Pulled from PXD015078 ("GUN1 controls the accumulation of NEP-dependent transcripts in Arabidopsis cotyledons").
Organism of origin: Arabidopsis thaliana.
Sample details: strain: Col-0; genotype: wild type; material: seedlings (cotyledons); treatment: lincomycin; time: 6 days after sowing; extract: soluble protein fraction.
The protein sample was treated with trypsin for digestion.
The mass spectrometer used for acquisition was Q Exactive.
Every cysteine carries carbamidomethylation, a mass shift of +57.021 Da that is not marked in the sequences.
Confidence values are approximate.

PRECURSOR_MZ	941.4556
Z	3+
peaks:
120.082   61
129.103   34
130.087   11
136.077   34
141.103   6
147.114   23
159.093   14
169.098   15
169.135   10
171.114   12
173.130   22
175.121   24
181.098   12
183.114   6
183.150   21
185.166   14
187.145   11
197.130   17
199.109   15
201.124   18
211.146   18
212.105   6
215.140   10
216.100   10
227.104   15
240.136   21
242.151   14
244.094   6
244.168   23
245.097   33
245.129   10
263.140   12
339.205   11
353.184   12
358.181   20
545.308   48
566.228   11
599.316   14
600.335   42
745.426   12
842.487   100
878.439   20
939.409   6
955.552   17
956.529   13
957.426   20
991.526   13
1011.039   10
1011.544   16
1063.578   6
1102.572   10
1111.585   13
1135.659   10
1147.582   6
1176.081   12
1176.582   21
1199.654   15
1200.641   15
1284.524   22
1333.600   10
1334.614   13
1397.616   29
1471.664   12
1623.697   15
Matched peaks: 147.114 -> y1, 244.168 -> y2, 745.426 -> y6, 842.487 -> y7, 955.552 -> y8, 1199.654 -> y10, 600.335 -> y10 2+, 566.228 -> b5, 957.426 -> b8, 1284.524 -> b11, 1397.616 -> b12, 1623.697 -> b14, 129.103 -> y1-H2O, 130.087 -> y1-NH3, 1135.659 -> y10-CH4SO, 939.409 -> b8-H2O, 339.205 -> internal-PLQ, 358.181 -> internal-PM(+15.99)L, 120.082 -> imm. F, 136.077 -> imm. Y
Possible peptides:
1. SPDEHPFFPDDLPEPM(+15.99)LPPLQYPK (good, 90%)
Chemical formula: C132H188N28O39S
Theoretical neutral mass: 2821.3309 Da
Matched intensity: 45%
Backbone bonds with an ion: 10 of 23
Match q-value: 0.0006
Order taken from the database: S1-H5, P6-F8, P9-D11, P13-E14, P15-M16, P19-Y22